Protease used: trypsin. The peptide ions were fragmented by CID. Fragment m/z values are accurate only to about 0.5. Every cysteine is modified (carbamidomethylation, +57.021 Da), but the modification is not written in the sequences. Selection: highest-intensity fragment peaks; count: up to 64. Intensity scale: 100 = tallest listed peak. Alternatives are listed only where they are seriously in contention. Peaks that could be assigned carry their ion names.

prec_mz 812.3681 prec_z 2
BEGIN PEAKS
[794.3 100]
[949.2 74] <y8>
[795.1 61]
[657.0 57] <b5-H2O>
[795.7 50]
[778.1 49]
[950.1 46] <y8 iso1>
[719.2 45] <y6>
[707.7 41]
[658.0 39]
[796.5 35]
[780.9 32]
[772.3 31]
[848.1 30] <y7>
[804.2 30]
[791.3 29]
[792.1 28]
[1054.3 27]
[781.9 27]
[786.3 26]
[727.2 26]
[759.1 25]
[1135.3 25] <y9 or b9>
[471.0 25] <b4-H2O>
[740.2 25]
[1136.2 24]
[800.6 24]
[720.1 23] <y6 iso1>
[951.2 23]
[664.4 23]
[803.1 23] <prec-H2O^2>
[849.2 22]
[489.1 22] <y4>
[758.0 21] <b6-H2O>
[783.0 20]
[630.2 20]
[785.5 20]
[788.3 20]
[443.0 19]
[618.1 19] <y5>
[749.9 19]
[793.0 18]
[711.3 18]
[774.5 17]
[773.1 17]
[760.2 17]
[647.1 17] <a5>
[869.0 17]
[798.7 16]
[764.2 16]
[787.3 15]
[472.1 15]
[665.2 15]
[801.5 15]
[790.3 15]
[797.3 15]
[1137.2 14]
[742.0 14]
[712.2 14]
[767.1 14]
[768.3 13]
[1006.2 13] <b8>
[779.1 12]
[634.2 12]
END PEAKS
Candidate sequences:
- EPDFWTETENSIR (prob. 0.99)
Mods: none
Formula: C71H102N18O26
Calculated monoisotopic mass: 1622.7213 Da
Error: +0.2 ppm
Cleavages seen: 5 of 12
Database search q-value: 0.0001
Precursor neutral mass: 1622.722 Da